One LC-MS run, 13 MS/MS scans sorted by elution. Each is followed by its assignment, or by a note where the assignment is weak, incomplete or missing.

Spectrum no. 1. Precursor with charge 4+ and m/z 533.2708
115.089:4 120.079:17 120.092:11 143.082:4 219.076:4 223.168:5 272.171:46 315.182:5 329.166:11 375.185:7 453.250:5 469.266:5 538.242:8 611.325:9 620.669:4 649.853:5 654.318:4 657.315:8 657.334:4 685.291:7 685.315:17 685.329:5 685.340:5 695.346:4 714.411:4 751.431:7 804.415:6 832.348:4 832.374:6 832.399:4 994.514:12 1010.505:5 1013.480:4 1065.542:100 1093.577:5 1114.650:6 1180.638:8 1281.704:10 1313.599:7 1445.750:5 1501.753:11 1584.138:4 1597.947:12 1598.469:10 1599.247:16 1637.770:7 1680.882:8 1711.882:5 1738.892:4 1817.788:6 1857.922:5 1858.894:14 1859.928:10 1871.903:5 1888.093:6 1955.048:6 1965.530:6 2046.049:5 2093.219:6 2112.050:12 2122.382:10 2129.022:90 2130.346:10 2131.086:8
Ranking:
- SMRYFFTSVSRPGRGEPR | fairly high
Mass error: -2.2 ppm; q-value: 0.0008
Identified fragments: 272.171 [y2], 685.315 [b5], 120.079 [immonium F], 1858.894 [b16], 994.514 [y9-17], 538.242 [b4], 1180.638 [y11-17], 657.315 [a5], 375.185 [b3], 832.374 [b6], 1711.882 [b15-18], 649.853 [y12^2], 1093.577 [y10-17], 1445.750 [y13], 1738.892 [y15-17], 219.076 [b2]

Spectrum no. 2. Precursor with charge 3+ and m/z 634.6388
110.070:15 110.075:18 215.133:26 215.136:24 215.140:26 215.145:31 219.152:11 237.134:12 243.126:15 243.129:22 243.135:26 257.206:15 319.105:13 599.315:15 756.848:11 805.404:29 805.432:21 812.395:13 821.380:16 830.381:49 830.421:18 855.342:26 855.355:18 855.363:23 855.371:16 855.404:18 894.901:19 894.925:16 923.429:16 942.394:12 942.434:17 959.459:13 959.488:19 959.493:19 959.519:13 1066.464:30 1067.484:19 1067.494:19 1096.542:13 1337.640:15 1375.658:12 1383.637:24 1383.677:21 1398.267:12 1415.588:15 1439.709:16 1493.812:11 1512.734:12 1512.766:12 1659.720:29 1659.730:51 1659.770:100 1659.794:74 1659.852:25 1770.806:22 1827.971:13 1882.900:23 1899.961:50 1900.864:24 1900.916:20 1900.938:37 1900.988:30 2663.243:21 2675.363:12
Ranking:
- LEFEARTLSPGHTWEE | fairly high
Mass error: -0.5 ppm; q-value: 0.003
Identified fragments: 1659.770 [y14], 830.381 [y14^2], 243.135 [b2], 215.140 [a2], 855.363 [y7], 1770.806 [y15-18], 1383.677 [y12], 1439.709 [b13], 894.925 [y15^2], 821.380 [y14-18^2], 110.070 [immonium H], 1512.734 [y13], 942.394 [y8], 756.848 [y13^2]

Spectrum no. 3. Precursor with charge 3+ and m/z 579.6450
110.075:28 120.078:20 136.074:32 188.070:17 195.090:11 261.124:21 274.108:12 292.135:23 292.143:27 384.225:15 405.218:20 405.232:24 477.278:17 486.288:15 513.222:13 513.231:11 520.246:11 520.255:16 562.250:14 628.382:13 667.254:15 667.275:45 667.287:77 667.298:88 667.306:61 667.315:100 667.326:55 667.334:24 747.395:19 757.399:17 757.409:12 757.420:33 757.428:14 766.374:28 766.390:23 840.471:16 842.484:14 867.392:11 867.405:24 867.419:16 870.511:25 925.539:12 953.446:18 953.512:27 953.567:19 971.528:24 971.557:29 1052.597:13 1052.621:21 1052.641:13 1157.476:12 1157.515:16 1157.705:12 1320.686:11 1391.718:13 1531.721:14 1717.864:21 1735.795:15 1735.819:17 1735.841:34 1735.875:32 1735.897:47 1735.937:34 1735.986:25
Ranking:
- TPGKPYILTVPGHLDE | fairly high
Mass error: -0.8 ppm; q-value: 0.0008
Identified fragments: 667.306 [y6], 136.074 [immonium Y], 971.557 [b9], 766.374 [y7], 870.511 [b8], 1052.621 [b10-18], 477.278 [b9-18^2], 867.419 [y8], 384.225 [b4], 486.288 [b9^2], 757.428 [b7], 513.231 [y4]

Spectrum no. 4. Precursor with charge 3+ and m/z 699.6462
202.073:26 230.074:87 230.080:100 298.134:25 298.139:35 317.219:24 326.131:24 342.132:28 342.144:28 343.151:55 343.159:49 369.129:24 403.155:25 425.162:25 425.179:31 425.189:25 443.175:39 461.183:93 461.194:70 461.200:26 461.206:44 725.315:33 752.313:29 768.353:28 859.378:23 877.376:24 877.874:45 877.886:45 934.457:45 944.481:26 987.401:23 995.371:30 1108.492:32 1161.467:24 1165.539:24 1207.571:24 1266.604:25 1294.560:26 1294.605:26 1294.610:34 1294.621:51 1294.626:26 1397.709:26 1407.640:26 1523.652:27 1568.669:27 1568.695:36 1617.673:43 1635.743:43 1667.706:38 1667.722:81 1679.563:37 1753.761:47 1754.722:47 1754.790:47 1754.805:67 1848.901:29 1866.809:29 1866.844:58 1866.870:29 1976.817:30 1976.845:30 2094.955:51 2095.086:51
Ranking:
- NDLSVWDYAHQHGIPDET | fairly high
Mass error: -3.2 ppm; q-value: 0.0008
Identified fragments: 230.080 [b2], 461.183 [y4], 1667.722 [y14], 343.159 [b3], 1754.790 [y15], 877.886 [y15^2], 443.175 [y4-18], 725.315 [b12-17^2], 768.353 [y7], 1568.669 [y13], 1523.652 [b13], 326.131 [b3-17]

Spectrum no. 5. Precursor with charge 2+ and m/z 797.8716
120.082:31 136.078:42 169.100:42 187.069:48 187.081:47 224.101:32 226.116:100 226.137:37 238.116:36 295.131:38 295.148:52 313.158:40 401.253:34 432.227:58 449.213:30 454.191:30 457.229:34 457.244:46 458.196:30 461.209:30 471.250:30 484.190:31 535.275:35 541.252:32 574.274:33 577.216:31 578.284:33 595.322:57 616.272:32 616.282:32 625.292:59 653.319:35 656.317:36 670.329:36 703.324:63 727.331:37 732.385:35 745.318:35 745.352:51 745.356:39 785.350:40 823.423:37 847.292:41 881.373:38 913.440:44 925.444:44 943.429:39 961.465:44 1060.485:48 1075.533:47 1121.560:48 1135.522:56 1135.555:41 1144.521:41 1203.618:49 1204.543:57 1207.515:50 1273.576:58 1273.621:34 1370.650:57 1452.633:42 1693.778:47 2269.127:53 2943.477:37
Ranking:
- GPASFPSTFSPAGSVEG | fairly high
Mass error: -1.5 ppm; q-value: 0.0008
Identified fragments: 226.116 [b3], 703.324 [y8], 1273.576 [b14-18], 1204.543 [b13], 1135.522 [y12], 745.352 [b8], 187.069 [y2-18], 727.331 [b8-18], 616.282 [y7], 120.082 [immonium F]

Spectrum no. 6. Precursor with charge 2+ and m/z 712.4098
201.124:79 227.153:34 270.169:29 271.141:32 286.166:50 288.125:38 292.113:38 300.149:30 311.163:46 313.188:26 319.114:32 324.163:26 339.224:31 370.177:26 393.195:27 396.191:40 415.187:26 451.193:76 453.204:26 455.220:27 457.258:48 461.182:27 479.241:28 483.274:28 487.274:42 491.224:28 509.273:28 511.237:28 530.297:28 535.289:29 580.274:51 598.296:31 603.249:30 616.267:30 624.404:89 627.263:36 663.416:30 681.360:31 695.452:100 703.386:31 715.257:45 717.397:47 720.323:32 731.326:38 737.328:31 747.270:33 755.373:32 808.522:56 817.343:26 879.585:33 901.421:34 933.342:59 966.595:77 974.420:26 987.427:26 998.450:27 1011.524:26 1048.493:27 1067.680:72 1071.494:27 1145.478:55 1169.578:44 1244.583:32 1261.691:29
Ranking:
- EVGATSALAPKIGPL | fairly high
Mass error: -2.2 ppm; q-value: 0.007
Identified fragments: 695.452 [y7], 624.404 [y6], 201.124 [a2], 966.595 [y10], 808.522 [y8]

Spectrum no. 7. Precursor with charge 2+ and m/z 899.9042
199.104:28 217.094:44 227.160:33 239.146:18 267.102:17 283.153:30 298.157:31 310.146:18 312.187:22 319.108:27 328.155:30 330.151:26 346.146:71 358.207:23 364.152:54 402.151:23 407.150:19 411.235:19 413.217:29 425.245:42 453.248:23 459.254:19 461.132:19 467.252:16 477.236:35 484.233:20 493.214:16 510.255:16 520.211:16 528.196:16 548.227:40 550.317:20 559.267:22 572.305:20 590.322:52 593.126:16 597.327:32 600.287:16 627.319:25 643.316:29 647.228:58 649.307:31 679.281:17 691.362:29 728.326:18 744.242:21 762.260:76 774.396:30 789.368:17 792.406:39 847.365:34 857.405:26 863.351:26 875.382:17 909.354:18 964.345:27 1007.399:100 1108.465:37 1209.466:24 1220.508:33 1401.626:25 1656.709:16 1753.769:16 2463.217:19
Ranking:
- FSEIITTPTETCDDIN | fairly high
Mass error: -2.2 ppm; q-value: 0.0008
Identified fragments: 1007.399 [y9], 346.146 [b3-18], 364.152 [b3], 590.322 [b5], 217.094 [b2-18], 792.406 [b7], 1108.465 [y10], 477.236 [b4], 774.396 [b7-18], 691.362 [b6], 572.305 [b5-18]

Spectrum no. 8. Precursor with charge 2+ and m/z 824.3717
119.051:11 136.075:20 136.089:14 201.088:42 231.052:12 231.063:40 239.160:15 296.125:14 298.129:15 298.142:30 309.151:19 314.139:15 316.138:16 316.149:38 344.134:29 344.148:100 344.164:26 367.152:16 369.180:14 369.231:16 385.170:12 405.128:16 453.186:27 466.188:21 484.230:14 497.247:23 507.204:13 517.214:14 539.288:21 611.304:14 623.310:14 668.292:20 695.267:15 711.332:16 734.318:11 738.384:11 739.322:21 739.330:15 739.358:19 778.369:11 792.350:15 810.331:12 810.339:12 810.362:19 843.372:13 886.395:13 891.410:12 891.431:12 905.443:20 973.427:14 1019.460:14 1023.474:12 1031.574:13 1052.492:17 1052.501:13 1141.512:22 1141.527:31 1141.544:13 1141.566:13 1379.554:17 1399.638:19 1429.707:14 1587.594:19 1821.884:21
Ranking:
- DDLYPDTAGPEAALEA | low
Identified fragments: 344.148 [b3], 201.088 [y2-18], 231.063 [b2], 316.149 [a3], 298.142 [int(PEA)], 136.075 [immonium Y], 739.358 [y8-18], 611.304 [int(PEAALE)], 369.180 [int(PEAA)], 507.204 [b4], 1141.544 [y12], 385.170 [int(PDTA)]

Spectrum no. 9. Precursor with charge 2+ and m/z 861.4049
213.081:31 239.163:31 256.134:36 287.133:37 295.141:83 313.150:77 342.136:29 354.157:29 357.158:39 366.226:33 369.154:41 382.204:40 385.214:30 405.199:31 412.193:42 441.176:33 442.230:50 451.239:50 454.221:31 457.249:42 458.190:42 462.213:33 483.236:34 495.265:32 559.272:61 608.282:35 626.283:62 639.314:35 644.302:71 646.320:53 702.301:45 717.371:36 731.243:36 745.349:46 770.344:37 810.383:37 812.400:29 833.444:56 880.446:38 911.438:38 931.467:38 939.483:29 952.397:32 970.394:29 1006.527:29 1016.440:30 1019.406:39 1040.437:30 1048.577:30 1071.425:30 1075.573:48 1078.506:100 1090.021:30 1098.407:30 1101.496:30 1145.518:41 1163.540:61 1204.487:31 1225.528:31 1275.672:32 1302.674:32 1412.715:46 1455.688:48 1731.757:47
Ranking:
- PSGPASFPSTFSPAGSVE | low
Identified fragments: 1078.506 [y11], 644.302 [b7], 626.283 [b7-18], 1163.540 [b12], 559.272 [y6], 1145.518 [b12-18], 911.438 [b10-18], 810.383 [b9-18], 462.213 [y5]

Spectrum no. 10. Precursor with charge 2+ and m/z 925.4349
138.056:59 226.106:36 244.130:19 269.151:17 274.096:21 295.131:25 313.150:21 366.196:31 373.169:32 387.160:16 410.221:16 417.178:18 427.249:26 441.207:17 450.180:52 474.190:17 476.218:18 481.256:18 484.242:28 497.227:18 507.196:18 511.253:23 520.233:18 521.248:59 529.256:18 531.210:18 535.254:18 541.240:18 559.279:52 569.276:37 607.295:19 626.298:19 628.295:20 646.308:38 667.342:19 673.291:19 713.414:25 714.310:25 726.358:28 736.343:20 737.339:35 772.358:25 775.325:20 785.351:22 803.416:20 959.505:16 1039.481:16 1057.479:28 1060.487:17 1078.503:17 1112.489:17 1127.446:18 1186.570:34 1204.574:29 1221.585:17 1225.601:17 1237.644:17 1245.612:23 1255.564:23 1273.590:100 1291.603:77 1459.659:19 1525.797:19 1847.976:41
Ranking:
- QPSGPASFPSTFSPAGSVE | fairly high
Mass error: +1.2 ppm; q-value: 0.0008
Identified fragments: 1273.590 [b13-18], 1291.603 [b13], 559.279 [y6], 646.308 [y7], 1186.570 [b12-18], 373.169 [y4-18], 1204.574 [b12], 1057.479 [b11], 772.358 [b8], 313.150 [b3], 628.295 [y7-18], 607.295 [b7-18], 1459.659 [b15], 244.130 [int(GSV)], 1078.503 [y11], 1060.487 [y11-18], 1039.481 [b11-18]

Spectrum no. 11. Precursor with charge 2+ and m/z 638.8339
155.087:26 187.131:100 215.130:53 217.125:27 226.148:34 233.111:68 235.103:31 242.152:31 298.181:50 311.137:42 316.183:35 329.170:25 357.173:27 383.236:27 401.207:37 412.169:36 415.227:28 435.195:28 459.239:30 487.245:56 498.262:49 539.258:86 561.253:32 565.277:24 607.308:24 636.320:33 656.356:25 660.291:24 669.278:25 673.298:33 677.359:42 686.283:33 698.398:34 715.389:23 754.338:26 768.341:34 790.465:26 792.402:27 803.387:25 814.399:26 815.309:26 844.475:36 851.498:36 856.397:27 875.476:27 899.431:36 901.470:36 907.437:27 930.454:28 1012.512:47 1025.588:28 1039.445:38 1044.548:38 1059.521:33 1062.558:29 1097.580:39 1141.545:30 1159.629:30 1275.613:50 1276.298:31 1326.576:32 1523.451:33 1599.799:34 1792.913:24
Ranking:
- TLTISSLQAEDV | fairly high
Mass error: -2.0 ppm; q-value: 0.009
Identified fragments: 233.111 [y2], 1044.548 [b10], 844.475 [b8], 316.183 [b3], 698.398 [b7-18], 561.253 [y5], 1141.545 [b11-18]

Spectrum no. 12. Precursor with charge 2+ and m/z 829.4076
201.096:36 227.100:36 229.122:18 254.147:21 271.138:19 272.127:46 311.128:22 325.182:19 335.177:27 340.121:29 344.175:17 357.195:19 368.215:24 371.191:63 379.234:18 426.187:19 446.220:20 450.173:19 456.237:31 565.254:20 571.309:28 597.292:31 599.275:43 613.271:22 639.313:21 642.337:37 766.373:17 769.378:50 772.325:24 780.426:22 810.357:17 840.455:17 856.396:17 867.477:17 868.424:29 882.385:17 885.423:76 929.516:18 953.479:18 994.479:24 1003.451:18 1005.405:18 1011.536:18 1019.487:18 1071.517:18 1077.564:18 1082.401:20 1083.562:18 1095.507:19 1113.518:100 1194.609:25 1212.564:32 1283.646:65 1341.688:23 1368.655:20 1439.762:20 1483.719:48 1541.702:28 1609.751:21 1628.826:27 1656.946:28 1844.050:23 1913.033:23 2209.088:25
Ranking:
- VGVDLNTGEPMVAAEVG | fairly high
Mass error: -1.4 ppm; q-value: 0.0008
Identified fragments: 1113.518 [b11], 885.423 [b9], 1283.646 [b13], 371.191 [b4], 1483.719 [b15], 1541.702 [y16-17], 446.220 [y5], 1095.507 [b11-18]

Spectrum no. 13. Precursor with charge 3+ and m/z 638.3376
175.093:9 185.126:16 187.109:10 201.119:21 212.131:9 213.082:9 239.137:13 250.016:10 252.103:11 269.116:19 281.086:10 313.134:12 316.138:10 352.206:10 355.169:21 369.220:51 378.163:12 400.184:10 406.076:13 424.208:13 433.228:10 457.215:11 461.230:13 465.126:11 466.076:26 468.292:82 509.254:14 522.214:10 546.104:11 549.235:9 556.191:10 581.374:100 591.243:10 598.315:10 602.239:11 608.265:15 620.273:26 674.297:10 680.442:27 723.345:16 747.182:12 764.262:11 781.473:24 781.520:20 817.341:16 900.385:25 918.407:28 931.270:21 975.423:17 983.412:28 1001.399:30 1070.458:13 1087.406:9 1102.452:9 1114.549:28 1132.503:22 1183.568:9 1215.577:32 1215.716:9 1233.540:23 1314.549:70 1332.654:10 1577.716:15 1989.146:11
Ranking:
- DPPQESYTTITVLVPPR | fairly high
Mass error: -1.7 ppm; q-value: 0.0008
Identified fragments: 581.374 [y5], 468.292 [y4], 369.220 [y3], 1215.577 [b11-18], 680.442 [y6], 900.385 [b8-18], 1233.540 [b11], 1132.503 [b10], 817.341 [b7], 1332.654 [b12], 549.235 [b5-18]

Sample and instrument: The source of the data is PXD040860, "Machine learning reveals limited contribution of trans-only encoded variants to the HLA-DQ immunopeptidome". Sample organism: Homo sapiens. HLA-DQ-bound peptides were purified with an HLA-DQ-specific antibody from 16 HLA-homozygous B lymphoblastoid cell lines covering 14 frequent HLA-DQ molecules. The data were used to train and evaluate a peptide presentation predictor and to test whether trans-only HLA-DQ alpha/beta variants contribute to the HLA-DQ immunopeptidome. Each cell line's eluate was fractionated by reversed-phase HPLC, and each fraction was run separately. Sample conditions: run type: fraction series; strain: IHW09052; material: HLA-homozygous B lymphoblastoid cells; medium: RPMI with 15% fetal bovine serum and sodium pyruvate; extract: HLA-DQ-bound peptides (SPVL3 antibody affinity eluate); fraction: RP-HPLC fraction 22. The workflow contained no protease digestion step. The peptides were measured on TripleTOF 5600.